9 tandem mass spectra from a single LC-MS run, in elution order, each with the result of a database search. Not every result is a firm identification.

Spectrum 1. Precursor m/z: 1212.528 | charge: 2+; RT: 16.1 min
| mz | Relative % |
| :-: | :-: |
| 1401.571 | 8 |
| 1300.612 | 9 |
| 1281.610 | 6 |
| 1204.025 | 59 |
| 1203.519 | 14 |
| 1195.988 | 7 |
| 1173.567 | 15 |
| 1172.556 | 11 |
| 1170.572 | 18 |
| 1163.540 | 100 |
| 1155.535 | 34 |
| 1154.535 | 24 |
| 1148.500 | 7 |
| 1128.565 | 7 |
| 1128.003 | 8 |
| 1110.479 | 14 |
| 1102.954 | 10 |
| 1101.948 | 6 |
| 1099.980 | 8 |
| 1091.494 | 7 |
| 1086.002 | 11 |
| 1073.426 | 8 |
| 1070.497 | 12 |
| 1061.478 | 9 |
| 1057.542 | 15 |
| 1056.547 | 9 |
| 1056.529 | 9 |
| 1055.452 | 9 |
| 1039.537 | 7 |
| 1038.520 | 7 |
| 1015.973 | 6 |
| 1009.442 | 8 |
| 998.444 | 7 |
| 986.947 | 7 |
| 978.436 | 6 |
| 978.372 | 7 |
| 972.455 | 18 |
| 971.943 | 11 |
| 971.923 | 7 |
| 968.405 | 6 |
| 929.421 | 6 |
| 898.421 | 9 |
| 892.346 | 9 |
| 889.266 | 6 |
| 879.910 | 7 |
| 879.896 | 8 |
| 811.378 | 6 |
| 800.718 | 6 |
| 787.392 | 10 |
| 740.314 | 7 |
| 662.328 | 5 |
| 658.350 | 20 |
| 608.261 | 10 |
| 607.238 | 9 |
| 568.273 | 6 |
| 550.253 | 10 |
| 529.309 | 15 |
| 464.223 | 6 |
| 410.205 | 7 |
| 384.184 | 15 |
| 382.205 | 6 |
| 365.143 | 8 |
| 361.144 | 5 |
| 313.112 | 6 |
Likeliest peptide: VSQS[Phospho]PSKDSEENPATEERPEK
Conf.: 0.90
Could also be: VSQSPS[Phospho]KDSEENPATEERPEK (confidence 0.10)
The site of the modification is ambiguous.
Fragment annotation (first sequence): 529.309 y4, 658.350 y5, 787.392 y6, 1056.529 y9, 1170.572 y10, 879.910 y15^2+, 971.943 y17^2+, 1055.452 y18^2+, 1038.520 y9-H2O, 1281.610 y11-H2O, 1070.497 y19-H3PO4^2+, 1110.479 y19-H2O^2+, 384.184 b4-H3PO4, 568.273 b6-H3PO4, 892.346 b8-NH3, 898.421 b9-H3PO4, 1163.540 precursor-H3PO4^2+, 1203.519 precursor-H2O^2+, 1204.025 precursor-NH3^2+

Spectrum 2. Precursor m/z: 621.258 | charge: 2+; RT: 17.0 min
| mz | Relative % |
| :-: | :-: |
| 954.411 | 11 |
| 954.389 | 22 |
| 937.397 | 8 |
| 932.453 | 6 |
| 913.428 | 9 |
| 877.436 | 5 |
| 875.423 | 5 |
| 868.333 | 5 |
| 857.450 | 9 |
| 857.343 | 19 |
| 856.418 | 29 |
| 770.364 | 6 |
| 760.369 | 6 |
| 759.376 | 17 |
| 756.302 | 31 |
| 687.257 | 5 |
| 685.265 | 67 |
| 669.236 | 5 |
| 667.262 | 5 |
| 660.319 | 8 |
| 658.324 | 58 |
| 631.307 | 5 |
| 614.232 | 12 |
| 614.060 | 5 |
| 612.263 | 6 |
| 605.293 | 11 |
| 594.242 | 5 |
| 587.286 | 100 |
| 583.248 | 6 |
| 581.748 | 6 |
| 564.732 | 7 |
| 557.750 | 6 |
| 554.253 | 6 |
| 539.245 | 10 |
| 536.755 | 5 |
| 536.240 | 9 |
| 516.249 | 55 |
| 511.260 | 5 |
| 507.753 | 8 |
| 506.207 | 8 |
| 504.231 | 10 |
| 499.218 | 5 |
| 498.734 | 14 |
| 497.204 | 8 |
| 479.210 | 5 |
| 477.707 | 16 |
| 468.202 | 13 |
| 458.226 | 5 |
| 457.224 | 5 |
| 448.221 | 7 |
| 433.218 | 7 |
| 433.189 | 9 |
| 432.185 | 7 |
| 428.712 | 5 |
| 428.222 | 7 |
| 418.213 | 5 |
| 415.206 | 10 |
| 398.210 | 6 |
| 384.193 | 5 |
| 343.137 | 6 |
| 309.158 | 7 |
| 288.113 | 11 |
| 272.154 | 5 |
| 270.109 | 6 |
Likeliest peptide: [Acetyl]-STGPTAATGS[Phospho]NR
Conf.: 0.90
Could also be: [Acetyl]-STGPTAAT[Phospho]GSNR (confidence 0.10)
The site of the modification is ambiguous.
Fragment annotation (first sequence): 614.232 y5, 685.265 y6, 343.137 y6^2+, 756.302 y7, 857.343 y8, 954.411 y9, 477.707 y9^2+, 506.207 y10^2+, 415.206 y4-H3PO4, 516.249 y5-H3PO4, 587.286 y6-H3PO4, 667.262 y6-H2O, 658.324 y7-H3PO4, 759.376 y8-H3PO4, 856.418 y9-H3PO4, 428.712 y9-H3PO4^2+, 457.224 y10-H3PO4^2+, 497.204 y10-H2O^2+, 507.753 y11-H3PO4^2+, 270.109 b3-H2O, 468.202 b5-H2O, 539.245 b6-H2O, 612.263 precursor-H2O^2+

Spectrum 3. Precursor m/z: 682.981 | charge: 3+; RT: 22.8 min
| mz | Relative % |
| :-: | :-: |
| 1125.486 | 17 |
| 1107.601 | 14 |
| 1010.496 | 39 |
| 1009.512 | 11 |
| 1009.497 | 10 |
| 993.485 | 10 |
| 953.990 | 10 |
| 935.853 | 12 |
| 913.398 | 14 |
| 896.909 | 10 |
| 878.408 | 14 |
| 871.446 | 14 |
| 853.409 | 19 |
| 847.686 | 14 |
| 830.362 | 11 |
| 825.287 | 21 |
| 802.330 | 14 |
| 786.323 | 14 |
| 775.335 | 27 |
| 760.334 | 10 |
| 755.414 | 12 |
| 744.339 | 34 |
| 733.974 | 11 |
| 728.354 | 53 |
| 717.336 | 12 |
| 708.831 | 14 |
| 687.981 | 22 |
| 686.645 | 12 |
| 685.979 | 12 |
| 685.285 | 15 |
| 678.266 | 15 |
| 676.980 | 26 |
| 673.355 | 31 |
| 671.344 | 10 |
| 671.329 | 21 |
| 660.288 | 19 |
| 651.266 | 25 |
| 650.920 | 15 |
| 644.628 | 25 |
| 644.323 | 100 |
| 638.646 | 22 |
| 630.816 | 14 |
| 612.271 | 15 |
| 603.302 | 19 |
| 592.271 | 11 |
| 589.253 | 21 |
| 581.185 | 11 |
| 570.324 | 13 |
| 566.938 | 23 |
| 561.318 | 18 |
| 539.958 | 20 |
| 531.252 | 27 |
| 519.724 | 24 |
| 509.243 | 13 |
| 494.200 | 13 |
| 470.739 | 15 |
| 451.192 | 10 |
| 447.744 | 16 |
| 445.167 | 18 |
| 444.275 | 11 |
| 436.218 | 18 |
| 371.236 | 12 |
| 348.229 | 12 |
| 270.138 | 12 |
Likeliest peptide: KELQGDGPPSS[Phospho]PTNDPTVK
Conf.: 0.90
Fragment annotation: 444.275 y4, 673.355 y6, 871.446 y8, 436.218 y8^2+, 519.724 y9^2+, 1125.486 y10, 660.288 y12^2+, 671.329 b6, 728.354 b7, 1009.497 b10, 802.330 b15^2+, 470.739 y9-H3PO4^2+, 830.362 y16-NH3^2+, 270.138 b5-NH3^2+, 676.980 precursor-H2O^3+

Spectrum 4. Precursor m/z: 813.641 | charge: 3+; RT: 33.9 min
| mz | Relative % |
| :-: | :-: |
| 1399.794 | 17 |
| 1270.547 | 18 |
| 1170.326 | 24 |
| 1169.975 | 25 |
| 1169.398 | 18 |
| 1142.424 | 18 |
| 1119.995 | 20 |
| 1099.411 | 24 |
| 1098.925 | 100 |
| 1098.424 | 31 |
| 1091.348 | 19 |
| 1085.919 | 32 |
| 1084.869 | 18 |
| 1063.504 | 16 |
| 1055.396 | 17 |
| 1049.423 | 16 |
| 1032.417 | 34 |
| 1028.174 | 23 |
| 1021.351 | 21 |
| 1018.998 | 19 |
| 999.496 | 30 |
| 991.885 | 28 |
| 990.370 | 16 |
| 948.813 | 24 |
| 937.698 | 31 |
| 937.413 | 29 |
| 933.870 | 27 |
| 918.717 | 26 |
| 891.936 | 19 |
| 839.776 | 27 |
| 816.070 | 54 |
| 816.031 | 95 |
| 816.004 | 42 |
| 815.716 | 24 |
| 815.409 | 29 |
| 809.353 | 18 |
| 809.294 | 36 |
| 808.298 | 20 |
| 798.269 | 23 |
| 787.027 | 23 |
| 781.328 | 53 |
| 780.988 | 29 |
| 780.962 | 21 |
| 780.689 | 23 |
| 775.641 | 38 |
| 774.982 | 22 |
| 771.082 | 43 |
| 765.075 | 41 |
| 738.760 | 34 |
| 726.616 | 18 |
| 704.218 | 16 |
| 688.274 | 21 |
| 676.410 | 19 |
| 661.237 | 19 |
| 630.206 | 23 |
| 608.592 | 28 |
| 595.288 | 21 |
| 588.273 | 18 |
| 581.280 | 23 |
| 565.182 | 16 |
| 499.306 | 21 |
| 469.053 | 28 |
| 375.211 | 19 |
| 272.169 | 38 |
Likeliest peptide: NESEDNKFSDDS[Phospho]DDDFVQPR
Conf.: 0.55
Could also be: NESEDNKFS[Phospho]DDSDDDFVQPR (confidence 0.30); NES[Phospho]EDNKFSDDSDDDFVQPR (confidence 0.05)
The site of the modification is ambiguous.
Fragment annotation (first sequence): 272.169 y2, 499.306 y4, 990.370 y16^2+, 1098.424 y18^2+, 839.776 b14^2+, 1049.423 y18-H3PO4^2+, 780.988 precursor-H3PO4^3+, 781.328 precursor-H3PO4^3+ isotope

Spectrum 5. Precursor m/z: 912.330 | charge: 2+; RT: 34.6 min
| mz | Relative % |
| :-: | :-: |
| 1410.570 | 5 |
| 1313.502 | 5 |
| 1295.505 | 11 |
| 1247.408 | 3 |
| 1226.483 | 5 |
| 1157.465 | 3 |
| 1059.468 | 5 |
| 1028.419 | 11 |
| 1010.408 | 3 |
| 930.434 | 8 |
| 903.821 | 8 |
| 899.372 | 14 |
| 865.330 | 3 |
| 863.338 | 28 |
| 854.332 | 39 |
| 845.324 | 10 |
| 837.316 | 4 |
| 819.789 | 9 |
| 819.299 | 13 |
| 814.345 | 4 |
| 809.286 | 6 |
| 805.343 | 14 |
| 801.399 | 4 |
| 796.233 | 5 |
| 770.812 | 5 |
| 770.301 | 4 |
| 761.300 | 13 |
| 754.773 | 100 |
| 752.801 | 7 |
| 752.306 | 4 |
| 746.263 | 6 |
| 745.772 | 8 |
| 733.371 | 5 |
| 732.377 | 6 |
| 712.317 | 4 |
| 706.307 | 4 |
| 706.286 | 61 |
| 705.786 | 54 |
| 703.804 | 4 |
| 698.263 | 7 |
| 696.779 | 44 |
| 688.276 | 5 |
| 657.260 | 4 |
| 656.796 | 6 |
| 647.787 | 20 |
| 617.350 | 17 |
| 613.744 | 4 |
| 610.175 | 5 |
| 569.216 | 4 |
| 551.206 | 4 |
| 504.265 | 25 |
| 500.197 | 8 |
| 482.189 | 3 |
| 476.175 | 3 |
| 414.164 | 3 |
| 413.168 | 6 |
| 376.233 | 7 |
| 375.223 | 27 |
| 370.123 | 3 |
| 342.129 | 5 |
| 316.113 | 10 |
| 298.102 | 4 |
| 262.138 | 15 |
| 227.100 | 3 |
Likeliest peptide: ADEPSS[Phospho]EES[Phospho]DLEIDK
Conf.: 0.95
Fragment annotation: 262.138 y2, 375.223 y3, 504.265 y4, 617.350 y5, 732.377 y6, 899.372 y7, 1028.419 y8, 1157.465 y9, 754.773 y12^2+, 819.299 y13^2+, 316.113 b3, 413.168 b4, 500.197 b5, 796.233 b7, 801.399 y7-H3PO4, 930.434 y8-H3PO4, 1010.408 y8-H2O, 1059.468 y9-H3PO4, 1226.483 y10-H3PO4, 613.744 y10-H3PO4^2+, 1313.502 y11-H3PO4, 657.260 y11-H3PO4^2+, 1410.570 y12-H3PO4, 705.786 y12-H3PO4^2+, 745.772 y12-H2O^2+, 746.263 y12-NH3^2+, 770.301 y13-H3PO4^2+, 298.102 b3-H2O, 482.189 b5-H2O, 569.216 b6-H3PO4, 698.263 b7-H3PO4, 863.338 precursor-H3PO4^2+, 903.821 precursor-NH3^2+, 342.129 internal DEP, 610.175 internal PSS[Phospho]EE, 706.286 y12-H3PO4^2+ isotope

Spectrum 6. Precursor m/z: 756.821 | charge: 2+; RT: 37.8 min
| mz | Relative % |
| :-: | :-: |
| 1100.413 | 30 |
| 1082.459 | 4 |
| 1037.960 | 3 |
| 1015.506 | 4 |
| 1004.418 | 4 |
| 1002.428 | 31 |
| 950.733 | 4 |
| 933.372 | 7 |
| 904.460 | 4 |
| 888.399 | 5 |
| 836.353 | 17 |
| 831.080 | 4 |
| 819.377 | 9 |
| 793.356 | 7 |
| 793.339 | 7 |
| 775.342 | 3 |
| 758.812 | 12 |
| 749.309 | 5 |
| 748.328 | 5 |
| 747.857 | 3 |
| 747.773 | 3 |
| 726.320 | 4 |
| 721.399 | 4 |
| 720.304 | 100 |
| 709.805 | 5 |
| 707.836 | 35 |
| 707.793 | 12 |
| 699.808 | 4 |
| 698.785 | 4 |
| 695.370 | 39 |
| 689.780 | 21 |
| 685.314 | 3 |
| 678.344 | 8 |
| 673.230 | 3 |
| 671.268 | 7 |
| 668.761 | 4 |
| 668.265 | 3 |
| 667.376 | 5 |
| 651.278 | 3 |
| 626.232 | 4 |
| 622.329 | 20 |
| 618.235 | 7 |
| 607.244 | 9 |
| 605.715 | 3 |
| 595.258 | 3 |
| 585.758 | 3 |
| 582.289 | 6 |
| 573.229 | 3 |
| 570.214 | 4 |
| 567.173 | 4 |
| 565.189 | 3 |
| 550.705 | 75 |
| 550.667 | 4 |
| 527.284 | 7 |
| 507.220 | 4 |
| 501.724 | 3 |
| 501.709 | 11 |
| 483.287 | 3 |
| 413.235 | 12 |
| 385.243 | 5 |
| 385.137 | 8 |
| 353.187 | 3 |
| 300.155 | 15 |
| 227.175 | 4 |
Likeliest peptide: LLGENS[Phospho]VPPS[Phospho]PSR
Conf.: 0.60
Could also be: LLGENS[Phospho]VPPSPS[Phospho]R (confidence 0.25)
The site of the modification is ambiguous.
Fragment annotation (first sequence): 720.304 y6, 819.377 y7, 1100.413 y9, 550.705 y9^2+, 227.175 b2, 413.235 b4, 527.284 b5, 793.356 b7, 622.329 y6-H3PO4, 721.399 y7-H3PO4, 888.399 y8-H3PO4, 1002.428 y9-H3PO4, 501.724 y9-H3PO4^2+, 695.370 b7-H3PO4, 775.342 b7-H2O, 385.243 a4, 707.836 precursor-H3PO4^2+, 748.328 precursor-NH3^2+, 300.155 internal LGE

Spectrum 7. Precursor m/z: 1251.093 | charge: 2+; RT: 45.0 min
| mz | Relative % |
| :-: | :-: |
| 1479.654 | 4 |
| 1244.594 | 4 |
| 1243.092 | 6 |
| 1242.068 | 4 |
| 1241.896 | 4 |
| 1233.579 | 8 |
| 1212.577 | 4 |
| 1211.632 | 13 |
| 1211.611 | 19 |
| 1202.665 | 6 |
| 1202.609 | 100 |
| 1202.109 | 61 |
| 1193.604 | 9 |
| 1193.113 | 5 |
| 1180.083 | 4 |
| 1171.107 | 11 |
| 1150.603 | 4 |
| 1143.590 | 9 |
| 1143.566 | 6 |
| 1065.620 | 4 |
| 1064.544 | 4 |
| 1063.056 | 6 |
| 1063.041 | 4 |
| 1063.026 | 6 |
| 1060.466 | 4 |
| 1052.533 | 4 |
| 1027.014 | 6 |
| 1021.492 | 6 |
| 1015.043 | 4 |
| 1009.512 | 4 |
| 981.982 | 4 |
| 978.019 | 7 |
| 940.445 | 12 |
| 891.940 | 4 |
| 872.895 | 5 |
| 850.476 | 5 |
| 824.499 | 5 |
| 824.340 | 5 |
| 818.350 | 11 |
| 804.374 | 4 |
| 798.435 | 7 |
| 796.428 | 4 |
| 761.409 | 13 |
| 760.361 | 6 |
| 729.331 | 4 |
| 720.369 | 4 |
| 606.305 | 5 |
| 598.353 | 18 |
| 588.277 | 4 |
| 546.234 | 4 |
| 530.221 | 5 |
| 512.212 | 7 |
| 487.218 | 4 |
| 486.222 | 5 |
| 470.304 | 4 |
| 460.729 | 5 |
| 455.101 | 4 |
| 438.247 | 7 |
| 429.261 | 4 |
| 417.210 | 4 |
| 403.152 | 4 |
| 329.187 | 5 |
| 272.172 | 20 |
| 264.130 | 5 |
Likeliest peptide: [Gln->pyro-Glu]-QHEAPSNRPLNELLTPQGPS[Phospho]PR
Conf.: 0.60
Fragment annotation: 272.172 y2, 818.350 y7, 1027.014 y18^2+, 546.234 b5, 438.247 y4-H3PO4, 720.369 y7-H3PO4, 978.019 y18-H3PO4^2+, 1202.109 precursor-H3PO4^2+, 1202.609 precursor-H3PO4^2+ isotope

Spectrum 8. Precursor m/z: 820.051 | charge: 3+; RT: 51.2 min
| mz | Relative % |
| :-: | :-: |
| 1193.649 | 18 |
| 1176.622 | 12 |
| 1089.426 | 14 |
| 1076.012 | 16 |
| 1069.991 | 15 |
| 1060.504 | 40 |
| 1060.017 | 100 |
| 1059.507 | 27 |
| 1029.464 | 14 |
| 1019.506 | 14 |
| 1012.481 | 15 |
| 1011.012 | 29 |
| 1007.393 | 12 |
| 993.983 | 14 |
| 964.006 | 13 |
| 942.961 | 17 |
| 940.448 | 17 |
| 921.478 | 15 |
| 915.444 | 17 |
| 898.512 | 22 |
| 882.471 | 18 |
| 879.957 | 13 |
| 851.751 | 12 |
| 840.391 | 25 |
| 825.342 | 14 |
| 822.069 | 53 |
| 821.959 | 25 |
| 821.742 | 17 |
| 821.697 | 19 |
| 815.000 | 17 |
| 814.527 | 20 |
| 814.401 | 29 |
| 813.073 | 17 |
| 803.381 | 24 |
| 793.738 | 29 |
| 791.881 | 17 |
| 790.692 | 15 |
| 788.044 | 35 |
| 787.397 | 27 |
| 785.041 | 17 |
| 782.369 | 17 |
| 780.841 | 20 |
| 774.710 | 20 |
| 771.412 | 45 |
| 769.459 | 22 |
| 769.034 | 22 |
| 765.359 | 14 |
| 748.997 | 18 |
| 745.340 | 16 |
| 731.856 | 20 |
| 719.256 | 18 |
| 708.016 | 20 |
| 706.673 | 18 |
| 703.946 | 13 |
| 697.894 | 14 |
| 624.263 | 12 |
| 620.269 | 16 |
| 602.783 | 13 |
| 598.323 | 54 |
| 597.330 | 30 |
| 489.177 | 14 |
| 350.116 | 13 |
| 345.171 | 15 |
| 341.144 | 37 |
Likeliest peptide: GPGEPDS[Phospho]PTPLHPPTPPILSTDR
Conf.: 0.35
Could also be: GPGEPDSPT[Phospho]PLHPPTPPILSTDR (confidence 0.25)
The site of the modification is ambiguous.
Fragment annotation (first sequence): 898.512 y8, 1193.649 y11, 597.330 y11^2+, 1059.507 y19^2+, 341.144 b4, 780.841 b15^2+, 1176.622 y11-NH3, 624.263 b12-H2O^2+, 731.856 b15-H3PO4^2+, 1076.012 b21-H2O^2+, 787.397 precursor-H3PO4^3+

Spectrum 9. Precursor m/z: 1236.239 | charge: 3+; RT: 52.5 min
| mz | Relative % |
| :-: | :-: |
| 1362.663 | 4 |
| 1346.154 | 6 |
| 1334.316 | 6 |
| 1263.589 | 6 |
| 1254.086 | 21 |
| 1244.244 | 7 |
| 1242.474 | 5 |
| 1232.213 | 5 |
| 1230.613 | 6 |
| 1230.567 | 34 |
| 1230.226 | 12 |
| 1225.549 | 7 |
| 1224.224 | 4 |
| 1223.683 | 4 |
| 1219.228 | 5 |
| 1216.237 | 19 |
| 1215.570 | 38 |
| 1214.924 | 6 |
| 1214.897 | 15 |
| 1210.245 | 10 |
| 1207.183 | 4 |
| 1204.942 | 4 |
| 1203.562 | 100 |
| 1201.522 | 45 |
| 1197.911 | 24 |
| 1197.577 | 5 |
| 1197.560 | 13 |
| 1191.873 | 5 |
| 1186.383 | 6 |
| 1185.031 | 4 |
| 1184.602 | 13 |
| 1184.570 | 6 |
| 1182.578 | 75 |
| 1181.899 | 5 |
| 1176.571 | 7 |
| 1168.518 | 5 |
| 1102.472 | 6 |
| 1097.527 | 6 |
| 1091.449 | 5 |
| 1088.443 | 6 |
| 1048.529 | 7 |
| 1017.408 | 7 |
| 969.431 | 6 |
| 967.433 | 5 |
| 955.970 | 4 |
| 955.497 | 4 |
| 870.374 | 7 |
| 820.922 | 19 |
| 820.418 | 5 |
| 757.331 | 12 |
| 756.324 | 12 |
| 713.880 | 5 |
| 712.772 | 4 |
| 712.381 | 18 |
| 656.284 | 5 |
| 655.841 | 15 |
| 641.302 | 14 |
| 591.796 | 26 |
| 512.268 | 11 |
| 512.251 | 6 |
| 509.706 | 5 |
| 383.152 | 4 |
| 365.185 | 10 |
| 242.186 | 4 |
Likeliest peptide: HNLFEDNM[Oxidation]ALPS[Phospho]ESVSSLTDLKPPTGSNQASPAR
Conf.: 0.30
Could also be: HNLFEDNM[Oxidation]ALPSES[Phospho]VSSLTDLKPPTGSNQASPAR (confidence 0.25); HNLFEDNM[Oxidation]ALPSESVS[Phospho]SLTDLKPPTGSNQASPAR (confidence 0.20); HNLFEDNM[Oxidation]ALPSESVSS[Phospho]LTDLKPPTGSNQASPAR (confidence 0.15)
The site of the modification is ambiguous.
Fragment annotation (first sequence): 1182.578 y12, 591.796 y12^2+, 655.841 y13^2+, 712.381 y14^2+, 820.418 y16^2+, 512.268 b4, 641.302 b5, 756.324 b6, 870.374 b7, 1017.408 b8, 1088.443 b9, 1201.522 b10, 955.497 y19-NH3^2+, 1048.529 y21-NH3^2+, 1203.562 precursor-H3PO4^3+, 1214.897 precursor-CH4SO^3+, 1230.226 precursor-H2O^3+, 1230.567 precursor-NH3^3+, 242.186 internal LK

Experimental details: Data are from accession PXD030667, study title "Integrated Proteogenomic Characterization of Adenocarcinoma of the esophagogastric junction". Derived from Homo sapiens. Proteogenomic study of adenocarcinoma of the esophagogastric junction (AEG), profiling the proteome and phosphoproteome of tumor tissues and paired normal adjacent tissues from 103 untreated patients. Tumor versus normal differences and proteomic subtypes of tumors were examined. Proteins were cut into peptides with trypsin. Source instrument: autoflex.